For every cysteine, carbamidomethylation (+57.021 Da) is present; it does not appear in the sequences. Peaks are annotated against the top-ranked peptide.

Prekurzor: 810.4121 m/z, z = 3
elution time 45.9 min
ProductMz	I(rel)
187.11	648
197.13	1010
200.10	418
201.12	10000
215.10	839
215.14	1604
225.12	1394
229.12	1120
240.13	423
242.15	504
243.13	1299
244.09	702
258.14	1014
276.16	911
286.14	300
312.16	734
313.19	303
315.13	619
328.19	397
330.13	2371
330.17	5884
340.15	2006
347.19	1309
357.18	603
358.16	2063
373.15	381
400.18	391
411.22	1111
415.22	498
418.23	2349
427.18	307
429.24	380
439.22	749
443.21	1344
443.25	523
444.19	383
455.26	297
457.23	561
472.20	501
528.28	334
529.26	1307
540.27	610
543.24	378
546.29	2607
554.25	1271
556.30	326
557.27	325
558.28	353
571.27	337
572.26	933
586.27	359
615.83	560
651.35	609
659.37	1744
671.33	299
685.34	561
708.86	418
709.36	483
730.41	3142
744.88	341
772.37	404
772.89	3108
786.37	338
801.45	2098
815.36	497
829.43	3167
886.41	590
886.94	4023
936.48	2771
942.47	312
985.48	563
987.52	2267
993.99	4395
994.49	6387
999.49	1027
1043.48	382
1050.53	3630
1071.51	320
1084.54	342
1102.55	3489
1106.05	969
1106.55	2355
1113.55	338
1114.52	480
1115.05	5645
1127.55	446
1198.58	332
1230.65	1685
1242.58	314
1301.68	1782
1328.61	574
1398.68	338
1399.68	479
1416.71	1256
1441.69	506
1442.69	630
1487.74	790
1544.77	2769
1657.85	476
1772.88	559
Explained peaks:
276.16,y2
347.19,y3
418.23,y4
546.29,y5
659.37,y6
730.41,y7
801.45,y8
987.52,y9
1102.55,y10
1230.65,y11
615.83,y11++
1301.68,y12
651.35,y12++
1416.71,y13
708.86,y13++
1487.74,y14
1544.77,y15
772.89,y15++
1657.85,y16
829.43,y16++
1772.88,y17
886.94,y17++
936.48,y18++
993.99,y19++
1050.53,y20++
1115.05,y21++
201.12,b2
330.17,b3
443.25,b4
558.28,b5
772.37,b7
942.47,b9
1442.69,b14
258.14,y2-H2O
528.28,y5-H2O
529.26,y5-NH3
1084.54,y10-H2O
1399.68,y13-NH3
985.48,y19-NH3++
1106.05,y21-H2O++
1106.55,y21-NH3++
312.16,b3-H2O
540.27,b5-H2O
187.11,int DV-CO
200.10,int QA
215.10,int DV
215.14,int IE-CO
225.12,int IE-H2O
229.12,int LD
242.15,int IQ
243.13,int IE
244.09,int GAD
286.14,int DIG
313.19,int AIQ
315.13,int GADA
328.19,int LDV
330.13,int DVD
340.15,int ELD-H2O
357.18,int DIGA
358.16,int ELD
373.15,int DWA
400.18,int QAAE
443.21,int LDVD
444.19,int DWAA
457.23,int ELDV
709.36,y13++ M+1
994.49,y19++ M+1
Best match: SIELDVDIGADAKDWAAIQAAEK
ID confidence: very high, 99%
Alternatives: nothing close
Modified residues: none | Molecular formula: C106H169N27O38 | Calculated mass: 2428.2122 Da | Mass error: +0.9 ppm | Matched intensity: 87% | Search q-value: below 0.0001 | Protein match: GOLD domain-containing protein (CTHT_0051870, G0SDI1) | Location: 122-144 | Protein's organism: Chaetomium thermophilum | Observed mass: 2428.214 Da | Order not fixed by the main ion series: S1-I2, E22-K23

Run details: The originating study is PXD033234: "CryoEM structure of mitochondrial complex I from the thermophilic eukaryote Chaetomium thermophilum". Taxonomy: Thermochaetoides thermophila. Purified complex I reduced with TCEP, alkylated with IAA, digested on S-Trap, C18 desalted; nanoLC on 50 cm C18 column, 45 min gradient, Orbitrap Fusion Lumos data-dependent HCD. Sample conditions: material: purified mitochondrial complex I. The proteins underwent trypsin digestion. Instrument: Orbitrap Fusion Lumos; fragmentation: HCD.